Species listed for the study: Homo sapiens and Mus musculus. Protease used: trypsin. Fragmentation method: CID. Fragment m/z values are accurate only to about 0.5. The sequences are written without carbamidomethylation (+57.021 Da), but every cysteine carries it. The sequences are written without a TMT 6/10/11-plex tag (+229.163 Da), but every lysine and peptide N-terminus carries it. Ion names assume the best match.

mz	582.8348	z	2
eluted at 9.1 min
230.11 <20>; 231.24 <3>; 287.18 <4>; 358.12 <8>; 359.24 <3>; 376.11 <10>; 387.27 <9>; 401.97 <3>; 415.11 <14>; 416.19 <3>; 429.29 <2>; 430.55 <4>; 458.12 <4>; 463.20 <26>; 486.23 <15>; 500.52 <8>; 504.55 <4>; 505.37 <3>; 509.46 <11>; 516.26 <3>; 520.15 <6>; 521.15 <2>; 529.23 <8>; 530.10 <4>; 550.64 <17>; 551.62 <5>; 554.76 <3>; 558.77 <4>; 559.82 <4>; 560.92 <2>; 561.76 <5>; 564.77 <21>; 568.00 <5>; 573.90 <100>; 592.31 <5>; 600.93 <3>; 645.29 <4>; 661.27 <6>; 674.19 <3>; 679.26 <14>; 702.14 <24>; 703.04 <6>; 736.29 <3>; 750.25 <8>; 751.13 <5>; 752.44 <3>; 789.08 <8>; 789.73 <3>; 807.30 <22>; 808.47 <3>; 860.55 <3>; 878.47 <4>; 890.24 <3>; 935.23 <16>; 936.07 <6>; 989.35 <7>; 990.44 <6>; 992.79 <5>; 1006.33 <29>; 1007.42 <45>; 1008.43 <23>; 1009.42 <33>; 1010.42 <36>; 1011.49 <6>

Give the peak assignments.
y1 at 376.11, y2 at 463.20, y3 at 592.31, y4 at 679.26, y5 at 750.25, y6 at 878.47, b1 at 287.18, b2 at 415.11, b3 at 486.23, b5 at 702.14, y1-H2O at 358.12, y4-H2O at 661.27, a3 at 458.12, a5 at 674.19, p-H2O++ at 573.90, y1-H2O 13C at 359.24, b2 13C at 416.19, b5 13C at 703.04

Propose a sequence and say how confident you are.
GQASESK, almost certain